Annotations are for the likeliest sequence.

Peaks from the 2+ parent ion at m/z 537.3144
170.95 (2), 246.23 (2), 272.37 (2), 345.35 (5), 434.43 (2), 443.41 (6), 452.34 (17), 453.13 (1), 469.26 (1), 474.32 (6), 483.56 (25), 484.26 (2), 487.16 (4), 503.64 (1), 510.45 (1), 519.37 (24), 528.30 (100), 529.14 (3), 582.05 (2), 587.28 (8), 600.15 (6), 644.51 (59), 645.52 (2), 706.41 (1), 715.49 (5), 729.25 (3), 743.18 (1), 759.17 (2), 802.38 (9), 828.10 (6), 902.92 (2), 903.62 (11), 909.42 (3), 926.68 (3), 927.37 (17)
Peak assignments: parent-H2O^2 at 528.30; y8^2 at 452.34; b9 at 927.37; y8 at 903.62; y7 at 802.38; y5 at 587.28; y4 at 474.32; b6 at 600.15; y8-H2O^2 at 443.41; y3 at 345.35; y6 at 715.49; b5 at 487.16; b7 at 729.25; b9-H2O at 909.42; y2 at 246.23
Assignment: GLTSQIEVVK
Posterior probability: 99%
Could also be: nothing close
Chemical formula: C47H84N12O16 | Mass error: +1.3 ppm | Share of listed intensity explained: 59% | Backbone bonds with an ion: 8 of 9 | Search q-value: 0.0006 | Observed mass: 1072.614 Da | Residues the ladder does not order: G1-L2

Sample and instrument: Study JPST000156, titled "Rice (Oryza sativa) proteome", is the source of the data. The analysed material came from Oryza sativa. The sample: material: undifferentiated cultured cells; extract: tryptic digest; fraction: IEF fraction 4. The proteins underwent trypsin digestion. MS used: LTQ Orbitrap. The fragment scans are low resolution (about ±0.5 m/z).